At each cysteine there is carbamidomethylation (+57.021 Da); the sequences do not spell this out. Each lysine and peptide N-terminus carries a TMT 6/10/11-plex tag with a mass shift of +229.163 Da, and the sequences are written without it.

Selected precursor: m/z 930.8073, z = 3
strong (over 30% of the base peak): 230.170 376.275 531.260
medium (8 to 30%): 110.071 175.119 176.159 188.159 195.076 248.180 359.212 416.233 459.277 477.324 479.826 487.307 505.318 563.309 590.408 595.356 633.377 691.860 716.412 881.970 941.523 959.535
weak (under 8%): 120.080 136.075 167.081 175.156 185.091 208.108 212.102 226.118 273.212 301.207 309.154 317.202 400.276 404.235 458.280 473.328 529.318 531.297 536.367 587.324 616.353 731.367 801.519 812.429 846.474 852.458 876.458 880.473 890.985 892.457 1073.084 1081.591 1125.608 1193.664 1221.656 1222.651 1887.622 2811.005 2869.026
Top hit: ADDPLRLDQELQQPQT(ph)QEK [confident]
Mass error: -0.1 ppm; Explained intensity: 54%; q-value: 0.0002; Source protein: TP53-binding protein 1 (TP53BP1, Q12888)
Labelled peaks:
* 230.170 = tag ion
* 273.212 = a1
* 301.207 = b1
* 376.275 = y1
* 416.233 = b2
* 487.307 = y2-H2O
* 505.318 = y2
* 531.260 = b3
* 563.309 = b8 2+
* 595.356 = PLRLD internal
* 616.353 = y3-NH3
* 633.377 = y3
* 691.860 = b10 2+
* 716.412 = y4-H3PO4
* 812.429 = b12 2+
* 876.458 = b13 2+
* 880.473 = b6-NH3
* 941.523 = y6-H3PO4
* 1081.591 = y16-H3PO4 2+
* 1125.608 = b8

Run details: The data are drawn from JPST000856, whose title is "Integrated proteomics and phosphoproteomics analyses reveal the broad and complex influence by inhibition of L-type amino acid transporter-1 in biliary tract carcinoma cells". Sample origin: Homo sapiens. Sample details: strain: KKU-100; material: biliary tract cancer cells; extract: IMAC phosphopeptide enrichment. Digestion was done with trypsin. Analysis was carried out on Q Exactive.